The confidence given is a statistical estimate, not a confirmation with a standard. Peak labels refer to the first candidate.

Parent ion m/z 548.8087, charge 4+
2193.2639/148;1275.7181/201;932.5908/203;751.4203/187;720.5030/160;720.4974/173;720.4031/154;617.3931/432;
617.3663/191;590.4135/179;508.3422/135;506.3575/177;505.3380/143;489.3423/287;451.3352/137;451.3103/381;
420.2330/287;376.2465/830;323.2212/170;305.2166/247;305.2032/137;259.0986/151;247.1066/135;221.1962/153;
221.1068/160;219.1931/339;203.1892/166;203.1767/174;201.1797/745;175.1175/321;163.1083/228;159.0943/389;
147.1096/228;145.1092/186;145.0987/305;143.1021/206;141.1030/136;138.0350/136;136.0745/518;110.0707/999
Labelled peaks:
y1 +R	175.1175
y3 +IK(itraq8)	720.5030
y5 +PD	932.5908
b1 +(itraq8)-A	376.2465
b2 +L	489.3423
b3 +Q	617.3931
H immonium	110.0707
Y immonium	136.0745
Rank 1: (itraq8)-ALQHYTELPDIK(itraq8)R
Estimated confidence: very strong
PTMs: an iTRAQ 8-plex tag on the N-terminus and an iTRAQ 8-plex tag on K12
Theoretical neutral mass: 2191.2575 Da
Error: -23.6 ppm
Explained intensity: 35%
Cleavages seen: 6 of 12
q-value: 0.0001
Observed mass: 2191.206 Da
Order taken from the database: H4-L8, P9-D10, I11-K12

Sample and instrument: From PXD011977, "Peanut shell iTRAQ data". The specimen is from Arachis hypogaea. Sample conditions: run type: fraction series; material: shell; extract: high-pH reversed-phase peptide fraction; itraq channels: mixed treatment conditions. Protein cleavage by trypsin. MS/MS acquired on TripleTOF 5600.